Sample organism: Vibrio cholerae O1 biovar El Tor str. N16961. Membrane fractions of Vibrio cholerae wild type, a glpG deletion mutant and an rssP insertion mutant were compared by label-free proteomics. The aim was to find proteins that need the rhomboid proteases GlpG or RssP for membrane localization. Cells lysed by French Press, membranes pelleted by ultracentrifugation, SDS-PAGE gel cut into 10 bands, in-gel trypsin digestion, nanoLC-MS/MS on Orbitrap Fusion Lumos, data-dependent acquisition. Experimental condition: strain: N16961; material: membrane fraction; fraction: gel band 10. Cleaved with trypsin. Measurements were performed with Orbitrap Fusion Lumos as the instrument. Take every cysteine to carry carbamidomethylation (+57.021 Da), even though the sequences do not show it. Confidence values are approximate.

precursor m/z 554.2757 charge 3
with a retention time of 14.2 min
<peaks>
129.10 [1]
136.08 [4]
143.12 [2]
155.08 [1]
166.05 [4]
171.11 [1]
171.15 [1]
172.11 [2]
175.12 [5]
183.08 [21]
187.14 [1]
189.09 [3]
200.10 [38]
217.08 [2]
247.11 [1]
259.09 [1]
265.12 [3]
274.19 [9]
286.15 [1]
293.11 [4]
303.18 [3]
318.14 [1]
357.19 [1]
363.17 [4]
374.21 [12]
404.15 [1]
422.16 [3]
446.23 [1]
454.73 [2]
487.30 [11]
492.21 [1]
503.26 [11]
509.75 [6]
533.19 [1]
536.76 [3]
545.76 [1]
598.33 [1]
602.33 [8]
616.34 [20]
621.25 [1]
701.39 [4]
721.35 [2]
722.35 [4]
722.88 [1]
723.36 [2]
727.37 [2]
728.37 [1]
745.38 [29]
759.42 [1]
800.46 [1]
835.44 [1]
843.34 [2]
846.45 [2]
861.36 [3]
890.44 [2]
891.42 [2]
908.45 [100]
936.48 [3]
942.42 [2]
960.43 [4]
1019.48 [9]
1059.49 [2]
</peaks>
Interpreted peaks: 175.12 y_1+ +R; 274.19 y_2+ +V; 446.23 y_4+ +GD; 503.26 y_5+ +G; 602.33 y_6+ +V; 701.39 y_7+ +V; 800.46 y_8+ +V; 722.88 y_14++; 217.08 b_2+ +SE; 861.36 b_8+; 960.43 b_9+ +V; 1059.49 b_10+ +V; 843.34 b_8-H2O+; 942.42 b_9-H2O+; 189.09 a_2+
Match: SENDADKTVVVGGDVR
Certainty: 0.99
PTMs: none
Calculated mass: 1659.8064 Da
Matched intensity: 15%
Backbone bonds with an ion: 8 of 15
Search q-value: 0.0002
Protein match: Phosphomannomutase (rfbB, Q06951)
Species: Vibrio cholerae
Neutral mass: 1659.805 Da
Order taken from the database: S1-E2, N3-T8, G13-D14